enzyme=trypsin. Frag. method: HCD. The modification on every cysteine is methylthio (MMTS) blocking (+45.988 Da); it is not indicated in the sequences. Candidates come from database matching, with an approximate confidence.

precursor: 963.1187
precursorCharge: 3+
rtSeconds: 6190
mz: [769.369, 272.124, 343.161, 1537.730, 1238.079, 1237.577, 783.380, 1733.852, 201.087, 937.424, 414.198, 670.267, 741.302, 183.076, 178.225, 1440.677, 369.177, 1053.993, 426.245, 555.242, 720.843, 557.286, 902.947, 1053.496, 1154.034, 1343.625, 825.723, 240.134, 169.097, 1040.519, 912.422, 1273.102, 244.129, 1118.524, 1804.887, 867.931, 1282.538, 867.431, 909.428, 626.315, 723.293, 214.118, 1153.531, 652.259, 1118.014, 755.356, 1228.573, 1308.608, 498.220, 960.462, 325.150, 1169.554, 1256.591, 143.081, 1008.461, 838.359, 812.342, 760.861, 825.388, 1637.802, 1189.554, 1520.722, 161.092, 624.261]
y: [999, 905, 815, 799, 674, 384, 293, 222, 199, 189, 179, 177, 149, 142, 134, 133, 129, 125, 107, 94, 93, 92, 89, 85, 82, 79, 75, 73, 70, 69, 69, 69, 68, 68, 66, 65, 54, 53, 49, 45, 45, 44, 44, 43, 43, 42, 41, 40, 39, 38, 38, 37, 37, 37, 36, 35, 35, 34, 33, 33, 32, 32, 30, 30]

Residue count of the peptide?
The peptide has 29 residues.

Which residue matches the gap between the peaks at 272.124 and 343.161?
Observed 71.037, residue mass 71.037, matched to alanine (A).

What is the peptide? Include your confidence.
[Acetyl]-SAAAAPAAEGEDAPVPPSSEKEPEMPGPR
How sure: near certain, 99%

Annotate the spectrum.
- y(14)++, 769.37
- b(3), 272.12
- b(4), 343.16
- y(14), 1537.73
- y(24)++ M+1, 1238.08
- y(24)++, 1237.58
- y(7), 783.38
- y(16), 1733.85
- b(2), 201.09
- b(5), 414.20
- b(2)-H2O, 183.08
- y(13), 1440.68
- internal PAAE, 369.18
- y(20)++ M+1, 1053.99
- y(4), 426.25
- internal PAAEGE, 555.24
- y(13)++, 720.84
- y(5), 557.29
- y(17)++, 902.95
- y(20)++, 1053.50
- y(22)++ M+1, 1154.03
- y(12), 1343.63
- internal AAP, 240.13
- internal AP, 169.10
- y(9), 1040.52
- y(8), 912.42
- y(25)++, 1273.10
- a(3), 244.13
- y(21)++ M+1, 1118.52
- y(17), 1804.89
- y(16)++ M+1, 867.93
- y(16)++, 867.43
- internal PPSSEK, 626.32
- internal AAA, 214.12
- y(22)++, 1153.53
- y(21)++, 1118.01
- y(24)-H2O++, 1228.57
- internal PPSSE, 498.22
- y(18)++, 960.46
- b(4)-H2O, 325.15
- y(10), 1169.55
- y(11), 1256.59
- internal AA, 143.08
- y(14)-NH3++, 760.86

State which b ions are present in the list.
b2, b3, b4 and b5.

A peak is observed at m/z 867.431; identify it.
That's y(16)++ at m/z 867.431, in other words the last 16 residues (PVPPSSEKEPEMPGPR), charge 2+.

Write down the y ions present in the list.
y4, y5, y7, y8, y9, y10, y11, y12, y13, y14, y16, y17, y18, y20, y21, y22, y24 and y25.

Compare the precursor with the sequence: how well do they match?
Computed m/z 963.1187, giving 0.0 ppm error.